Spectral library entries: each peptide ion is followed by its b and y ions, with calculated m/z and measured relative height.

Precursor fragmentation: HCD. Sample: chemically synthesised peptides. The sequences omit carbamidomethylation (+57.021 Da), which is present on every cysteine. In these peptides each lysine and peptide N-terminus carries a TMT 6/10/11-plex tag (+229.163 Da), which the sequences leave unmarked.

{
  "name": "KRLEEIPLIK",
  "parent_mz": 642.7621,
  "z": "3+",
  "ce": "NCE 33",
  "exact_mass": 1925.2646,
  "moz": [350.252, 376.276, 489.360, 493.332, 557.853, 614.395, 699.497, 719.463, 776.005, 812.581],
  "int": [166, 666, 333, 333, 999, 833, 833, 333, 166, 166],
  "label": ["y4 2+", "y1", "y2", "b4 2+", "b5 2+", "b6 2+", "y4", "b8 2+", "b9 2+", "y5"]
}

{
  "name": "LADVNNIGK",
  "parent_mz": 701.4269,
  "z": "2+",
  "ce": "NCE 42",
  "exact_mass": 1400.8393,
  "moz": [343.254, 376.276, 414.291, 433.297, 529.318, 546.381, 628.387, 660.424, 742.430, 774.467, 856.473, 873.536, 969.557, 988.562, 1059.600],
  "int": [460, 929, 230, 559, 999, 170, 230, 120, 190, 140, 230, 100, 40, 30, 60],
  "label": ["b1", "y1", "b2", "y2", "b3", "y3", "b4", "y4", "b5", "y5", "b6", "y6", "b7", "y7", "y8"]
}

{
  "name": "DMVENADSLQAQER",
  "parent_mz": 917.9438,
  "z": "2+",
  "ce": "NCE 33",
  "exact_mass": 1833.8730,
  "moz": [175.119, 304.162, 345.197, 432.220, 476.238, 503.257, 575.306, 631.316, 704.349, 744.400, 818.392, 831.432, 889.429, 946.459, 1004.456, 1017.496, 1091.488, 1131.539, 1204.572, 1260.582, 1332.630, 1359.650, 1403.667, 1490.690],
  "int": [529, 60, 719, 50, 480, 140, 370, 110, 320, 60, 210, 999, 170, 140, 629, 90, 150, 290, 150, 230, 120, 140, 40, 180],
  "label": ["y1", "y2", "b1", "y3", "b2", "y4", "b3", "y5", "b4", "y6", "b5", "y7", "b6", "y8", "b7", "y9", "b8", "y10", "b9", "y11", "b10", "y12", "b11", "y13"]
}

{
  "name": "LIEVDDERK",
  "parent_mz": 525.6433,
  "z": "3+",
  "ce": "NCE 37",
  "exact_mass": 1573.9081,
  "moz": [266.692, 331.213, 343.254, 376.276, 388.727, 446.240, 456.338, 495.775, 560.296, 585.381, 600.327, 616.838, 661.419, 684.449, 799.476, 914.503, 1043.546, 1119.584],
  "int": [130, 999, 130, 120, 230, 10, 110, 70, 20, 200, 20, 80, 20, 50, 140, 300, 10, 10],
  "label": ["y2 2+", "y3 2+", "b1", "y1", "y4 2+", "y5 2+", "b2", "y6 2+", "y7 2+", "b3", "b8 2+", "y8 2+", "y3", "b4", "b5", "b6", "b7", "y7"]
}

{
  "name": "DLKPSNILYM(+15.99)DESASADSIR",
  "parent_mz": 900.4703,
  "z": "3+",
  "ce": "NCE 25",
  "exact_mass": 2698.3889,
  "moz": [375.235, 408.273, 557.337, 613.879, 670.421, 751.953, 806.400, 825.470, 882.984, 935.443, 947.505, 1050.470, 1360.568],
  "int": [500, 166, 333, 666, 999, 500, 166, 166, 333, 333, 166, 166, 166],
  "label": ["y3", "b3 2+", "b6 2+", "b7 2+", "b8 2+", "b9 2+", "y8", "b10 2+", "b11 2+", "y9", "b12 2+", "y10", "y12"]
}

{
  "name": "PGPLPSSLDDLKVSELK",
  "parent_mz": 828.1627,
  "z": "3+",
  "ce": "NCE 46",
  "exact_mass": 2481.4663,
  "moz": [327.223, 376.276, 384.244, 481.297, 489.360, 581.384, 594.381, 618.402, 637.926, 695.440, 705.434, 778.466, 804.503, 839.993, 865.498, 945.053, 1093.609, 1208.636, 1321.720],
  "int": [80, 789, 999, 150, 480, 50, 619, 130, 170, 110, 450, 90, 300, 70, 80, 70, 80, 170, 40],
  "label": ["b1", "y1", "b2", "b3", "y2", "y6 2+", "b4", "y3", "y7 2+", "y8 2+", "y4", "b6", "y5", "b12 2+", "b7", "y13 2+", "b9", "b10", "b11"]
}

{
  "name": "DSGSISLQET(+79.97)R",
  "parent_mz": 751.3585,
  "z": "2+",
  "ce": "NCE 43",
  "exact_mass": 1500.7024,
  "moz": [175.119, 345.197, 432.229, 489.251, 576.283, 689.367, 776.399, 889.483, 1017.541],
  "int": [999, 589, 190, 230, 789, 470, 639, 130, 80],
  "label": ["y1", "b1", "b2", "b3", "b4", "b5", "b6", "b7", "b8"]
}

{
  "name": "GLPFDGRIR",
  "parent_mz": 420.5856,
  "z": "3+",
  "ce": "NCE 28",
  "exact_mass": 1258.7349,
  "moz": [175.119, 251.166, 287.192, 288.203, 308.680, 400.276, 430.741, 486.777, 487.283, 501.326, 543.319, 644.397, 759.424],
  "int": [40, 999, 20, 20, 10, 210, 40, 50, 20, 10, 20, 10, 190],
  "label": ["y1", "y4 2+", "b1", "y2", "y5 2+", "b2", "y7 2+", "b7 2+", "y8 2+", "y4", "b8 2+", "b4", "b5"]
}

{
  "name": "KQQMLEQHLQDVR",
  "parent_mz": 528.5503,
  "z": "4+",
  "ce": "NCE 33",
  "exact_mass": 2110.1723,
  "moz": [175.119, 274.187, 294.218, 358.247, 384.212, 389.214, 422.276, 487.797, 494.615, 517.273, 532.310, 544.339, 574.996, 608.860, 613.338, 630.357, 646.361, 672.889, 741.419, 767.416, 895.474, 1024.517],
  "int": [200, 999, 40, 20, 70, 60, 120, 190, 200, 290, 60, 190, 50, 549, 519, 310, 30, 719, 70, 70, 20, 10],
  "label": ["y1", "y2", "b1 2+", "b2 2+", "y6 2+", "y3", "b3 2+", "b4 2+", "b8 3+", "y4", "b9 3+", "b5 2+", "b10 3+", "b6 2+", "b11 3+", "y5", "b12 3+", "b7 2+", "b8 2+", "y6", "y7", "y8"]
}

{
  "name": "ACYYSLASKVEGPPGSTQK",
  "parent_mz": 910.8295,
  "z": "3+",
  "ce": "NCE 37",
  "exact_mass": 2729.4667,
  "moz": [301.207, 376.276, 423.748, 461.238, 472.274, 504.334, 605.382, 624.301, 692.414, 749.435, 751.908, 787.365, 793.469, 801.442, 836.985, 846.488, 865.963, 872.504, 874.397, 894.474, 943.000, 943.541, 972.562, 987.481, 1000.562, 1058.518, 1063.553, 1129.605, 1145.550, 1228.673, 1502.808, 1787.940],
  "int": [549, 999, 110, 400, 170, 250, 200, 360, 170, 120, 509, 220, 70, 310, 100, 509, 370, 150, 380, 400, 70, 679, 110, 270, 639, 300, 60, 320, 160, 210, 60, 50],
  "label": ["b1", "y1", "y6 2+", "b2", "y7 2+", "y2", "y3", "b3", "y4", "y5", "b9 2+", "b4", "y11 2+", "b10 2+", "y12 2+", "y6", "b11 2+", "y13 2+", "b5", "b12 2+", "b13 2+", "y7", "y15 2+", "b6", "y8", "b7", "b16 2+", "y9", "b8", "y10", "b9", "b12"]
}

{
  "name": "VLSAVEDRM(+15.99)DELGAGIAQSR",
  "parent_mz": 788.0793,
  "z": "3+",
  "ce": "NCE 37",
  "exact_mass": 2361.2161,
  "moz": [175.119, 262.151, 329.239, 390.210, 442.323, 461.247, 529.355, 550.319, 574.331, 600.392, 631.352, 681.350, 699.460, 702.389, 710.354, 745.872, 759.411, 767.868, 828.503, 830.924, 866.443, 872.495, 894.954, 943.530, 951.496, 987.014, 1001.537, 1017.500, 1094.559, 1116.564],
  "int": [653, 154, 999, 115, 423, 307, 346, 423, 38, 577, 269, 230, 615, 192, 230, 115, 884, 154, 577, 77, 38, 538, 269, 500, 38, 38, 807, 77, 38, 192],
  "label": ["y1", "y2", "b1", "y3", "b2", "y4", "b3", "b8 2+", "y5", "b4", "y6", "b10 2+", "b5", "y7", "y13 2+", "b11 2+", "y8", "y14 2+", "b6", "b13 2+", "b14 2+", "y9", "b15 2+", "b7", "b16 2+", "b17 2+", "y10", "y19 2+", "b19 2+", "y11"]
}

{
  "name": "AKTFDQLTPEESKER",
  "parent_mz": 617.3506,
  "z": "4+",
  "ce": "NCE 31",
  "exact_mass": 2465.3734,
  "moz": [175.119, 301.207, 304.162, 329.736, 331.213, 374.729, 380.260, 439.251, 453.794, 511.308, 552.298, 575.337, 602.822, 631.879, 659.364, 682.403, 722.732, 723.393, 748.451, 764.761, 780.907, 795.451, 854.441, 859.972, 1103.589],
  "int": [290, 50, 20, 80, 20, 340, 110, 420, 120, 999, 260, 440, 120, 310, 60, 250, 20, 250, 10, 160, 40, 60, 20, 30, 60],
  "label": ["y1", "b1", "y2", "b2 2+", "y3 2+", "y4 2+", "b3 2+", "y5 2+", "b4 2+", "b5 2+", "y7 2+", "b6 2+", "y8 2+", "b7 2+", "y9 2+", "b8 2+", "y14 3+", "y10 2+", "y4", "b14 3+", "y11 2+", "b10 2+", "y12 2+", "b11 2+", "y7"]
}